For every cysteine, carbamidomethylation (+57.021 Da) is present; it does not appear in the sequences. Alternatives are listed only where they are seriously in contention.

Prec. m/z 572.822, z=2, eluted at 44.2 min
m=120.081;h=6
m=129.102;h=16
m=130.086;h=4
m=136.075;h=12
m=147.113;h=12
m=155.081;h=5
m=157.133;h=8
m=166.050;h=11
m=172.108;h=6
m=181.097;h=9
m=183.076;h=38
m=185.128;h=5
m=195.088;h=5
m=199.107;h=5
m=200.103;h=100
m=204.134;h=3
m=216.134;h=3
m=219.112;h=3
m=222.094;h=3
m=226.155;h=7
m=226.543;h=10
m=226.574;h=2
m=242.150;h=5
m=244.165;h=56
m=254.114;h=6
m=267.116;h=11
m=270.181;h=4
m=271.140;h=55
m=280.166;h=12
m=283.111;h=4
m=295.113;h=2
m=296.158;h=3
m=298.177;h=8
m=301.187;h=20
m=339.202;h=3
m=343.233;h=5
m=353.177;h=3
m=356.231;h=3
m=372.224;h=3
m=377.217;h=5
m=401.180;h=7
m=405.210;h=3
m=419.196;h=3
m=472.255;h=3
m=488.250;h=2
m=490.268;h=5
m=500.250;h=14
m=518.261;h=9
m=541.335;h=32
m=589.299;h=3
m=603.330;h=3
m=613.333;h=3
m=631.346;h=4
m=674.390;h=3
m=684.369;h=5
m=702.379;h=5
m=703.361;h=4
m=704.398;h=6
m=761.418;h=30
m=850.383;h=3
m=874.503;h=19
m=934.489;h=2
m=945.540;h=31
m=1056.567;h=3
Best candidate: AQAIGYPTVPK 99%
Modified residues: none
Observed mass: 1143.629 Da
Explained peaks: [(147.113, "y1"), (244.165, "y2"), (343.233, "y3"), (541.335, "y5"), (704.398, "y6"), (761.418, "y7"), (874.503, "y8"), (945.540, "y9"), (200.103, "b2"), (271.140, "b3"), (129.102, "y1-H2O"), (130.086, "y1-NH3"), (226.155, "y2-H2O"), (1056.567, "y10-NH3"), (183.076, "b2-NH3"), (254.114, "b3-NH3"), (172.108, "a2"), (157.133, "int. AI-CO"), (181.097, "int. PT-H2O"), (185.128, "int. AI"), (199.107, "int. PT"), (242.150, "int. AIG"), (280.166, "int. PTV-H2O"), (298.177, "int. PTV"), (405.210, "int. AIGY"), (136.075, "imm. Y")]

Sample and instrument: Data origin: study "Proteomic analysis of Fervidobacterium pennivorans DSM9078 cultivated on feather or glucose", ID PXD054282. The material is from Fervidobacterium pennivorans DSM 9078. Recorded for this sample: strain: DSM 9078; genome: CP003260. The peptides come from proteins digested with trypsin. MS instrument: Orbitrap Exploris 480.